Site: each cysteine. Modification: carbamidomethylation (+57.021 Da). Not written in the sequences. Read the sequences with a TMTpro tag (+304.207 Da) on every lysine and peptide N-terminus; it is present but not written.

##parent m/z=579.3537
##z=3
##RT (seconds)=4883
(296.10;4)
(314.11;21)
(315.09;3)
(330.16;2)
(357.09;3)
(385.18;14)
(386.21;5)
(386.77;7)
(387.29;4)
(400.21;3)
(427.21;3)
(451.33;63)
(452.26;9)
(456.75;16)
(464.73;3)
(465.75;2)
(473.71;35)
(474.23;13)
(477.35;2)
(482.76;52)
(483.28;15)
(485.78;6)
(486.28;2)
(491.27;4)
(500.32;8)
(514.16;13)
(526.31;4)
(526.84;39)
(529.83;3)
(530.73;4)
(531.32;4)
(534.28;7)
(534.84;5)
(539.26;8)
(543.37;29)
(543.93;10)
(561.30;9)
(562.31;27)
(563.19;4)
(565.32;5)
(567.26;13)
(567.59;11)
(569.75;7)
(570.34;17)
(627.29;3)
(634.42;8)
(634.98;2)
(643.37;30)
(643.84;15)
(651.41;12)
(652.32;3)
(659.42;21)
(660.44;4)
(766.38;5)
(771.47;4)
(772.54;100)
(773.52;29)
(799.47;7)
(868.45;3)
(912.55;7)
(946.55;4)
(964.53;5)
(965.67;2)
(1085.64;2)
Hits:
  LLQLPTDAEK [99%]
PTMs: only the fixed ones; Chemical formula: C66[13C]14H136N14[15N]4O23; Calculated mass: 1735.0377 Da; Error: +0.9 ppm; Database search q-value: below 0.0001; Source protein: DUF3367 domain-containing protein (KY5_2492, A0A291Q6U7); Protein positions: 863-872; Protein's organism: Streptomyces formicae; Order not fixed by the main ion series: L1-L2, P5-T6, A8-E9
Fragment matches: 451.33 is y(1); 452.26 is y(1) isotope; 474.23 is y(6)-NH3++ or y(6)-H2O++; 482.76 is y(6)++; 485.78 is b(6)++; 531.32 is b(2); 543.37 is b(7)++; 562.31 is y(2)-H2O; 563.19 is y(2)-H2O isotope; 643.37 is b(9)++; 651.41 is y(3); 652.32 is y(3) isotope; 659.42 is b(3); 660.44 is b(3) isotope; 766.38 is y(4); 772.54 is b(4); 773.52 is b(4) isotope; 964.53 is y(6); 965.67 is y(6) isotope; 1085.64 is b(7)

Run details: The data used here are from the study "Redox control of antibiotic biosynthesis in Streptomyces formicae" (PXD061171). Sampled organism(s): Streptomyces formicae. Sample conditions: material: whole-cell biomass; medium: SFM agar; time: 5 days growth. Protein digestion was performed with trypsin. The fragmentation method was CID, and the measurements were made on Orbitrap Eclipse. MS2 resolution: low (0.5 m/z tolerance).